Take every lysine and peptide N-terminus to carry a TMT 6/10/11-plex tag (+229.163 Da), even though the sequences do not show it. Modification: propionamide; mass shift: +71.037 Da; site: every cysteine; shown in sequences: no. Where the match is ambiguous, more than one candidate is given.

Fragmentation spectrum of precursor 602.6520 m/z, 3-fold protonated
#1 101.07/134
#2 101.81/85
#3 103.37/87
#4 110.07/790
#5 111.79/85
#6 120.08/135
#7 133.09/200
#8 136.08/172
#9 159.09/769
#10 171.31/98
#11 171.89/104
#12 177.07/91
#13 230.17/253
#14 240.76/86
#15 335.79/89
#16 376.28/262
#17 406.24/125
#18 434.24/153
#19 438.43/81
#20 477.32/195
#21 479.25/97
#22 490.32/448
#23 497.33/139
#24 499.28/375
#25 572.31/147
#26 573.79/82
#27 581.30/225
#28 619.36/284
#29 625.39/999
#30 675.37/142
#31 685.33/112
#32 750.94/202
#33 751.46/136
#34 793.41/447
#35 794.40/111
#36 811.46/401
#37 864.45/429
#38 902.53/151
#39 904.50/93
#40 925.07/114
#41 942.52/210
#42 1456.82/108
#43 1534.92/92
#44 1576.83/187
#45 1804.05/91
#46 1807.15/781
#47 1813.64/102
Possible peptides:
  GPIQWMACENK	99%
Mods: only the fixed ones
Elemental formula: C74[13C]8H130N18[15N]2O21S2
Calculated monoisotopic mass: 1804.9370 Da
Precursor error: -1.6 ppm
Backbone bonds with an ion: 8 of 10
Protein: Voltage-dependent calcium channel subunit alpha-2/delta-1 (Cacna2d1, O08532)
Residues: 397-407
Protein's organism: Mus musculus
Measured neutral mass: 1804.934 Da
Residues whose order the peaks leave open: G1-I3
Peak identities: 101.07 (imm. Q), 159.09 (imm. W), 230.17 (intact tag), 376.28 (y1), 490.32 (y2), 497.33 (b3), 619.36 (y3), 625.39 (b4), 793.41 (y4), 811.46 (b5), 864.45 (y5), 942.52 (b6)

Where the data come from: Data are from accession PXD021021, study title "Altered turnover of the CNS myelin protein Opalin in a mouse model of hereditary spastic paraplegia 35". In terms of species, the sample is from Mus musculus. Sample conditions: material: brain myelin; mixed conditions: wild type and FA2H knockout at 6, 13 and 17 months. Enzyme used for proteolysis: trypsin. Acquisition instrument: LTQ Orbitrap Velos. Fragments with a clear isotope pattern were recalculated as singly charged ions.